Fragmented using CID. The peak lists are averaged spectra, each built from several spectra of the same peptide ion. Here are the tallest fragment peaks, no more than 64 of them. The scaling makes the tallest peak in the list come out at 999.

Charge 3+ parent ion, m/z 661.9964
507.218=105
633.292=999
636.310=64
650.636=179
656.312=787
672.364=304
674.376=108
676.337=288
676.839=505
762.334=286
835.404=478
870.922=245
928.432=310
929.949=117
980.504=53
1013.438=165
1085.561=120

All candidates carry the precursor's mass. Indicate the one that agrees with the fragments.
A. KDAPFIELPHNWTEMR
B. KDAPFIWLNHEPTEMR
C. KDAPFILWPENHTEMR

Answer: B
Per candidate, the matched b and y ions number 4 for A, 10 for B and 6 for C.

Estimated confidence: 0.99
Fragment annotation: 507.218 -> y8 2+, 633.292 -> y5, 656.312 -> precursor-NH3 3+, 672.364 -> b6, 676.337 -> b11 2+, 762.334 -> y6, 835.404 -> y13 2+, 870.922 -> y14 2+, 928.432 -> y15 2+, 1013.438 -> y8, 1085.561 -> b9